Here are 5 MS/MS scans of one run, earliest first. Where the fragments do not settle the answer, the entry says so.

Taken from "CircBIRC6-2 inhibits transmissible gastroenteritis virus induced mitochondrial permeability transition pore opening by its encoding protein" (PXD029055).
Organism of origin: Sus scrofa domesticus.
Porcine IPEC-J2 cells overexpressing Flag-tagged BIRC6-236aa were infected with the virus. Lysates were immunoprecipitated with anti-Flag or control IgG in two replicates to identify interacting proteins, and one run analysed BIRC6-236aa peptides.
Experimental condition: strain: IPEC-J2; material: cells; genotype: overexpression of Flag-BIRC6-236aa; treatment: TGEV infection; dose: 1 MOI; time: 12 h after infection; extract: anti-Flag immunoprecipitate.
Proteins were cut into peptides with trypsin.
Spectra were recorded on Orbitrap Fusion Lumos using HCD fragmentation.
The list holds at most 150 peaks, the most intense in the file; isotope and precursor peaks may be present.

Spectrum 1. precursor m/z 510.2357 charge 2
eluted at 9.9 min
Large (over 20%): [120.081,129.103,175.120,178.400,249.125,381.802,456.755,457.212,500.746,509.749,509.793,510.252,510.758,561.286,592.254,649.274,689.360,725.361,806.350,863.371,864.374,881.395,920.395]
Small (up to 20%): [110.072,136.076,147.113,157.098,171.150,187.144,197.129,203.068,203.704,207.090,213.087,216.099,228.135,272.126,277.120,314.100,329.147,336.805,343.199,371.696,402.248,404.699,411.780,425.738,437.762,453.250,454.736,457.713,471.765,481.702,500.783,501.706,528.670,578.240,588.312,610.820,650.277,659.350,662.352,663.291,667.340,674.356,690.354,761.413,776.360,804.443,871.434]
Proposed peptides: {"VGDVAC(+57.02)GE(+57.02)R": 0.60, "(+57.02)-VGDVAC(+57.02)GER": 0.05}
These differ only in where the modification sits.
Observed mass: 1018.457 Da
Identified fragments, taking the likeliest candidate: a2 129.103, y7 863.371, y5 649.274, y1 175.120, y7 isotope 864.374, y8 920.395, y4 578.240, b3 272.126, y5 isotope 650.277, b2 157.098

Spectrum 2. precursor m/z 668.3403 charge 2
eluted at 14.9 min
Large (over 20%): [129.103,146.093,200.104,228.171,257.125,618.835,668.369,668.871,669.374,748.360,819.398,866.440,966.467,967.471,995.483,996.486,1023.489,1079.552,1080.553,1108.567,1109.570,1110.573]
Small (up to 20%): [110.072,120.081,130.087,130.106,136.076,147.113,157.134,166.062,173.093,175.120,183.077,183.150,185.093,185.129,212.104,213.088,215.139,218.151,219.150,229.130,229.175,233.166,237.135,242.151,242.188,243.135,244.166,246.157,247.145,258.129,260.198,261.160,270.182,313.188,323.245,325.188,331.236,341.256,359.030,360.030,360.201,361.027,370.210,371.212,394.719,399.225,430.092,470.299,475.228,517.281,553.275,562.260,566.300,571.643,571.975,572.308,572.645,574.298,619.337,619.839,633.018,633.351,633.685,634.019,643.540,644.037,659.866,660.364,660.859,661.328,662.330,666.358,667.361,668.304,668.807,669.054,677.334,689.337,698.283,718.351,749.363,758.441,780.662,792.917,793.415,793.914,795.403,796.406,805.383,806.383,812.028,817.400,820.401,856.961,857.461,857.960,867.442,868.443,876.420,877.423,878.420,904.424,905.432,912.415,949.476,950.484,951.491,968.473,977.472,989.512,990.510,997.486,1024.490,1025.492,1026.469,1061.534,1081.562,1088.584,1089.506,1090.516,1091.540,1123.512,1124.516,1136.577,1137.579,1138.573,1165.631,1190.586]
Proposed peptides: {"(+57.02)-AQIFASSVDNAR": 0.70}
Observed mass: 1334.666 Da
Identified fragments: y9 966.467, b2 257.125, y10 1079.552, y9 isotope 967.471, y10 isotope 1080.553, y8 819.398, y7 748.360, b3 370.210, y8 isotope 820.401, y9 2nd isotope 968.473, y10 2nd isotope 1081.562, y7 isotope 749.363, Imm-F 120.081, y1 175.120, y3 360.201, y6 661.328, b2 isotope 258.129, a2 229.130, y11-17 1190.586, y2 246.157, b3 isotope 371.212, y6 isotope 662.330, y5 574.298, y10-18 1061.534, y4 475.228, b4 517.281

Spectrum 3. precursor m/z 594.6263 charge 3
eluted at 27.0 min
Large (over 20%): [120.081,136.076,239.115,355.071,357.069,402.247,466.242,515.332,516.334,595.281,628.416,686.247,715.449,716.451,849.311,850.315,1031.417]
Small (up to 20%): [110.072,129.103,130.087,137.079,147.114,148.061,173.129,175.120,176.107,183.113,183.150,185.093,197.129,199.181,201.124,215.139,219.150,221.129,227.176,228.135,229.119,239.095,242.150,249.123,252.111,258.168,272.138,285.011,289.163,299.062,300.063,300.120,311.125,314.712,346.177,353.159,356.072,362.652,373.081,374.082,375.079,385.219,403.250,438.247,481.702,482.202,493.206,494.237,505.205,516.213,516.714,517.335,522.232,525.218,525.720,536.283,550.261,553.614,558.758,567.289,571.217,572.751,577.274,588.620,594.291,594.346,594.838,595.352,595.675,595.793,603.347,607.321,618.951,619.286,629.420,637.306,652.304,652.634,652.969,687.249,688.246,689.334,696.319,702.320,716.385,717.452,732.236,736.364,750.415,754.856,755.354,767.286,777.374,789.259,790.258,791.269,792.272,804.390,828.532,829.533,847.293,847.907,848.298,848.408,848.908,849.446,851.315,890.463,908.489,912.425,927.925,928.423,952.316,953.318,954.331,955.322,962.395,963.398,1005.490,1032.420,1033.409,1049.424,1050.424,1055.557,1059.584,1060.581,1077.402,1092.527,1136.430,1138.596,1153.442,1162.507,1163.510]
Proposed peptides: {"(+57.02)-MPC(+57.02)TEDYLSLILNR": 0.35, "MPC(+57.02)TE(+57.02)DYLSLILNR": 0.20, "MPC(+57.02)TED(+57.02)YLSLILNR": 0.15}
These differ only in where the modification sits.
Observed mass: 1780.857 Da
Identified fragments, taking the likeliest candidate: y6 715.449, y4 515.332, y3 402.247, Imm-Y 136.076, y6 isotope 716.451, y5 628.416, y4 isotope 516.334, y2 289.163, y3 isotope 403.250, y5 isotope 629.420, y7 828.532, y1 175.120, b7 954.331, b6 791.269, y6 2nd isotope 717.452, b6 isotope 792.272, Imm-Y isotope 137.079, y7 isotope 829.533, y4 2nd isotope 517.335, precursor-18^3 588.620, y4^2 258.168, y2-17 272.138, y3-17 385.219, y5^2 314.712

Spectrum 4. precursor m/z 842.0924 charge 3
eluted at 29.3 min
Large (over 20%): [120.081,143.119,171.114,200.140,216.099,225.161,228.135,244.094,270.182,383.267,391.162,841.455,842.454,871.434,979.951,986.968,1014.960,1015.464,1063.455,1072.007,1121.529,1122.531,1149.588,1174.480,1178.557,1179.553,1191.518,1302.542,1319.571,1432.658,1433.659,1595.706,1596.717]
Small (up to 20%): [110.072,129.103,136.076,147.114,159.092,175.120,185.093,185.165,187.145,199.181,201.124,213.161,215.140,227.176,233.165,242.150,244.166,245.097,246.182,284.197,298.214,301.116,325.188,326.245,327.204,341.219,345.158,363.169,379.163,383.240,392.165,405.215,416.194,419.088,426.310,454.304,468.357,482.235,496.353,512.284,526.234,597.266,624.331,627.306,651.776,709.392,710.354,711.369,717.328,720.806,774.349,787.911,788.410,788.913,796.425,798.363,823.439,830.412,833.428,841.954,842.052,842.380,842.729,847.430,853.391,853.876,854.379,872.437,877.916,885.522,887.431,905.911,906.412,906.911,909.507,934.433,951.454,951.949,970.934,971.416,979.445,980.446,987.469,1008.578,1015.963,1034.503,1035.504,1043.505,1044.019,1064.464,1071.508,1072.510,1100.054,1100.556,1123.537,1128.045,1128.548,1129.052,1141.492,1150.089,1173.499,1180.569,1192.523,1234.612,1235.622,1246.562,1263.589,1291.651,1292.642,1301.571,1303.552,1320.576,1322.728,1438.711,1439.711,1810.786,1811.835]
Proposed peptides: not identified
Observed mass: 2523.255 Da

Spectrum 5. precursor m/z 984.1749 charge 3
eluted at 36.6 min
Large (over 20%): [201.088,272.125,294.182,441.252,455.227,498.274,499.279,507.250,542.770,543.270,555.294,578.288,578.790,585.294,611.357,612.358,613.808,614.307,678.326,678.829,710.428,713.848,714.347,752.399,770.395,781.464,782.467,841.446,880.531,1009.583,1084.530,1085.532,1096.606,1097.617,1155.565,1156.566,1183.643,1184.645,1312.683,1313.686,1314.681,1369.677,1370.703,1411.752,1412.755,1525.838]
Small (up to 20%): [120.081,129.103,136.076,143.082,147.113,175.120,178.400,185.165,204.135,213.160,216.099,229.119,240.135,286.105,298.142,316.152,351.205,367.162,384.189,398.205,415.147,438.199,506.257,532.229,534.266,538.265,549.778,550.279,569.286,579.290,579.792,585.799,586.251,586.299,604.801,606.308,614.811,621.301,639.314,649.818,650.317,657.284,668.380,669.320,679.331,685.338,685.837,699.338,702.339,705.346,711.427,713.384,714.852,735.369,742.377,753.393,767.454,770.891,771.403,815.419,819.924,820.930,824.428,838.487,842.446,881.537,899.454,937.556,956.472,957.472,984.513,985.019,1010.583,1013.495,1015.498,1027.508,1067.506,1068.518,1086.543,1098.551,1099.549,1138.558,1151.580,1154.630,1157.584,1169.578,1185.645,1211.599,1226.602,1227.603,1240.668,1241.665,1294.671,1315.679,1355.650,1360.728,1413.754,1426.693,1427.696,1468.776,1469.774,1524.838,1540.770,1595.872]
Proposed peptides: no confident match
Observed mass: 2949.503 Da